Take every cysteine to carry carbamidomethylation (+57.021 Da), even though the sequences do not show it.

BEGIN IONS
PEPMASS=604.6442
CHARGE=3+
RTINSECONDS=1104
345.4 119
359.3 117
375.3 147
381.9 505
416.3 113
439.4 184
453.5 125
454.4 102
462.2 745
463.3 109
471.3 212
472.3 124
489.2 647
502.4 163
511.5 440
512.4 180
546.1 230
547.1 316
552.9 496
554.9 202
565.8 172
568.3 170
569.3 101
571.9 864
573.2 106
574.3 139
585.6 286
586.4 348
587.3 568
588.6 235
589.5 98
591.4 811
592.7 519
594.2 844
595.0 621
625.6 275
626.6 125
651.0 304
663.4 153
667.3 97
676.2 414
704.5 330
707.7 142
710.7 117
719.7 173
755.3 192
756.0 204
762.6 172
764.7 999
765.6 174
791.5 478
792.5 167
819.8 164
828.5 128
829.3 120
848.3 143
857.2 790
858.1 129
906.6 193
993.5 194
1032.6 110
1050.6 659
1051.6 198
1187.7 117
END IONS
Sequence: VGKNIIHGSDSLESAER
Probability correct: 99%
Formula: C75H126N24O28; Bonds covered: 14 of 16; Peptide ends: one end was not made by the enzyme; Order not fixed by the main ion series: A15-R17
Identified fragments:
m/z 375.3: y3
m/z 381.9: b7(2+)
m/z 462.2: y4
m/z 463.3: y4 13C
m/z 502.4: b10-18(2+)
m/z 511.5: b10(2+)
m/z 546.1: b11-18(2+)
m/z 552.9: y15(3+)
m/z 554.9: b11(2+)
m/z 571.9: y16(3+)
m/z 591.4: y5
m/z 594.2: y11(2+)
m/z 625.6: b6
m/z 626.6: b6 13C
m/z 651.0: y12(2+)
m/z 676.2: b13(2+)
m/z 704.5: y6
m/z 707.7: y13(2+)
m/z 710.7: b14-18(2+)
m/z 719.7: b14(2+)
m/z 762.6: b7
m/z 764.7: y14(2+)
m/z 791.5: y7
m/z 792.5: y7 13C
m/z 819.8: b16(2+) or y15-18(2+)
m/z 828.5: y15(2+)
m/z 857.2: y16(2+)
m/z 906.6: b9
m/z 993.5: y9
m/z 1050.6: y10
m/z 1051.6: y10 13C
m/z 1187.7: y11

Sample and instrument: Organism(s): Bacillus subtilis subsp. subtilis str. 168. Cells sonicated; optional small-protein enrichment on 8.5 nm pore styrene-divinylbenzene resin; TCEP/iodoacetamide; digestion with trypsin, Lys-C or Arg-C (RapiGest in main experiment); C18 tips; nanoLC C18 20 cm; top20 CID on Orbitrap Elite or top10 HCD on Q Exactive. Sample conditions: strain: 168 trp+; material: cells (intracellular proteins); extract: Arg-C digest; method: LTQ Orbitrap Elite, CID. Proteins were cut into peptides with trypsin. Fragmentation | CID. Low-resolution MS/MS; allow 0.5 m/z on fragment masses.